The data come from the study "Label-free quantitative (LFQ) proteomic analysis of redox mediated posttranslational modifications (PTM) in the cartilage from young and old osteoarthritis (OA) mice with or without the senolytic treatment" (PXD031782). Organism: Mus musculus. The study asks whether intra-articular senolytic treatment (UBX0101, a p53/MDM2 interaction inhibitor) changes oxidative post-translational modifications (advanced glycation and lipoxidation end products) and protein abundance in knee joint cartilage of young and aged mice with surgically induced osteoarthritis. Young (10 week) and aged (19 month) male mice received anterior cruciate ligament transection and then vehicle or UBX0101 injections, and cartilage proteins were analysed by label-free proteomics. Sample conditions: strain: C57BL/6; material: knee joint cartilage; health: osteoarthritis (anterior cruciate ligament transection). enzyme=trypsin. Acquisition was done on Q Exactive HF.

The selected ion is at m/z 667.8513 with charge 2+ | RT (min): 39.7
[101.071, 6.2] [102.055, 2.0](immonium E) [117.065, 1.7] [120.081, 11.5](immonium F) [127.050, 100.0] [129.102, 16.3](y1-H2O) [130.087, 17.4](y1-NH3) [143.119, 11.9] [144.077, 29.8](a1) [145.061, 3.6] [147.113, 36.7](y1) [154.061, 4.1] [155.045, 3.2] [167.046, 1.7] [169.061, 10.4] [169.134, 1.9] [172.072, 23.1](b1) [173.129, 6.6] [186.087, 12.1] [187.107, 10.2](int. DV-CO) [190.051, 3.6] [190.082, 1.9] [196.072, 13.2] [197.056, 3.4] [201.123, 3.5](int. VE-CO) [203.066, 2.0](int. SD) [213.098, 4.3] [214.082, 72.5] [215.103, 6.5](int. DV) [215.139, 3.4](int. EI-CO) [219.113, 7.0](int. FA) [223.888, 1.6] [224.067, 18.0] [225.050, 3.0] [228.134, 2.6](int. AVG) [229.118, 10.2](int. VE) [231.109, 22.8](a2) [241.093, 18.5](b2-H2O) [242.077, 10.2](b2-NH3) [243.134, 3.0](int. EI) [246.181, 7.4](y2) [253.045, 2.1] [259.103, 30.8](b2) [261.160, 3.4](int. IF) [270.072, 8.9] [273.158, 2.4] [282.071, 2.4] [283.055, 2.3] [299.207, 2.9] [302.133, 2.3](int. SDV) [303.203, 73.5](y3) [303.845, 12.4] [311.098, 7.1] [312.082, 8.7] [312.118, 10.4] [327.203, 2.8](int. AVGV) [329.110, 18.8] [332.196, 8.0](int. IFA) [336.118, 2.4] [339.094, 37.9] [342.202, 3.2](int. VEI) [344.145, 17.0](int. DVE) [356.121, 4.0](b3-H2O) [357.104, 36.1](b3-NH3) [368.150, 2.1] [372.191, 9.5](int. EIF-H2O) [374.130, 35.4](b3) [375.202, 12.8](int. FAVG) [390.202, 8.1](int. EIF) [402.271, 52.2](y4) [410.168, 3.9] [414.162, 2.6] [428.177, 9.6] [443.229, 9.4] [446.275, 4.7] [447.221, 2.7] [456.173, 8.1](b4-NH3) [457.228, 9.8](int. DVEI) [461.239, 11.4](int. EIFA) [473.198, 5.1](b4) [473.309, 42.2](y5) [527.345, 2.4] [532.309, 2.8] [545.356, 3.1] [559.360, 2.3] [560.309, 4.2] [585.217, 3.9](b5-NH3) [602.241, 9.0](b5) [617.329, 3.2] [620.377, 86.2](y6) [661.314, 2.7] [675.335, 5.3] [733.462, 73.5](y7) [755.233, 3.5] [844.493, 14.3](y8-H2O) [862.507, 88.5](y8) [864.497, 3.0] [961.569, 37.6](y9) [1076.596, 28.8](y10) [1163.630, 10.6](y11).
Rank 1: [Carbamidomethyl]-NSDVEIFAVGVK
Estimated confidence: 0.55
Observed mass: 1333.688 Da